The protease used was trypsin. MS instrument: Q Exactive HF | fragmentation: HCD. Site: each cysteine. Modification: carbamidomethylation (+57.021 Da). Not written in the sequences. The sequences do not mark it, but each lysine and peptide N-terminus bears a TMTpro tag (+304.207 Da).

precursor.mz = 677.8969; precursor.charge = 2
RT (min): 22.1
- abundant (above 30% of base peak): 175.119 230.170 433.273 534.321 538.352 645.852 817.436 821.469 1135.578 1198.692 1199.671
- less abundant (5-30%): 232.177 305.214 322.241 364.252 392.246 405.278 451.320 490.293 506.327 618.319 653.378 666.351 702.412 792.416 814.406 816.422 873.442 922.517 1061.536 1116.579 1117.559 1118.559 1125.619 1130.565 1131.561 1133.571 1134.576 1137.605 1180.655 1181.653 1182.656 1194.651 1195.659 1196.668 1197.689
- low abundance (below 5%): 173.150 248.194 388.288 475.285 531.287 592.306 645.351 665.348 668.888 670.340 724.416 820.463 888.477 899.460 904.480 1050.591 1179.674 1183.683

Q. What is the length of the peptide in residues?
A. 7 residues in total.

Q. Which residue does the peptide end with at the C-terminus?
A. Lysine (K)

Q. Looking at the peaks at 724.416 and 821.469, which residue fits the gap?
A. That is a gap of 97.053, so it matches proline (P) (residue mass 97.053).

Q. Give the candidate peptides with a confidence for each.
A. QTPADSK - 99%

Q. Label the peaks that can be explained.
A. 305.21: cleaved tag | 405.28: a1 | 433.27: b1 | 451.32: y1 | 506.33: a2 | 534.32: b2 | 538.35: y2 | 653.38: y3 | 668.89: prec-H2O++ | 702.41: b4 | 724.42: y4 | 817.44: b5 | 821.47: y5 | 922.52: y6

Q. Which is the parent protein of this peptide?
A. Peptidyl-prolyl cis-trans isomerase FKBP53 (FKBP53, Q93ZG9), residues 354 to 360; number of other genes with the same peptide: 2.